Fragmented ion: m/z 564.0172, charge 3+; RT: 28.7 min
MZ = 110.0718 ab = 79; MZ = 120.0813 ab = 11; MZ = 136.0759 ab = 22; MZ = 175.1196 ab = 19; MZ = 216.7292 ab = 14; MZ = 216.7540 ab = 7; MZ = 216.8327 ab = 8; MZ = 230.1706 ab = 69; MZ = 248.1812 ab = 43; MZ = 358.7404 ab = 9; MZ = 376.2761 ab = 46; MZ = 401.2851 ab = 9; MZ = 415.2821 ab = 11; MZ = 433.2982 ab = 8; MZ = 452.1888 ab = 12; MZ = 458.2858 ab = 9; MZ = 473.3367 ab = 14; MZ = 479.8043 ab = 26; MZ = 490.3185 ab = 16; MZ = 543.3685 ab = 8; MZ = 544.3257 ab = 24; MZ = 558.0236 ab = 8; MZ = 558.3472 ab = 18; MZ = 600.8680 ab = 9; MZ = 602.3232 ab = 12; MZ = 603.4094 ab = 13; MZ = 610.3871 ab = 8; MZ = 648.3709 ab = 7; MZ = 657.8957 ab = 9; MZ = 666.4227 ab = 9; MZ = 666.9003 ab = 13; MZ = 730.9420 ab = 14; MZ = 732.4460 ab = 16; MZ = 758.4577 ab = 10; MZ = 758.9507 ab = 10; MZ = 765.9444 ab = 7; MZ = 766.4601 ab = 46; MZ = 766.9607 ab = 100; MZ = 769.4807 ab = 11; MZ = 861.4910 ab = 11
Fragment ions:
m/z 376.2761: y1 +K[+229.1629]
m/z 490.3185: y2 +N
m/z 603.4094: y3 +L
m/z 732.4460: y4 +E
m/z 861.4910: y5 +E
m/z 666.4227: y7++ +K[+229.1629]I
m/z 358.7404: b2++ +[+229.1629]-EK[+229.1629]
m/z 415.2821: b3++ +I
m/z 479.8043: b4++ +E
m/z 544.3257: b5++ +E
m/z 600.8680: b6++ +L
m/z 657.8957: b7++ +N
m/z 558.3472: precursor-NH3+++
m/z 230.1706: whole tag
Interpretation: [+229.1629]-EK[+229.1629]IEELNK[+229.1629] (99%)
Modified residues: a TMT 6/10/11-plex tag on the N-terminus, a TMT 6/10/11-plex tag on K2 and a TMT 6/10/11-plex tag on K8 | Formula: C67[13C]12H135N14[15N]3O22 | Precursor mass error: +1.0 ppm | Bonds covered: 7 of 7 | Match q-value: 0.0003 | Species: Rattus norvegicus | Precursor neutral mass: 1689.030 Da

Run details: Source species: Rattus norvegicus. Recorded for this sample: material: adenohypophysis; multiplexed conditions: negative control and GnRH (gonadorelin) treated. The enzyme used for digestion was trypsin. The fragmentation method was HCD, and the measurements were made on Q Exactive HF.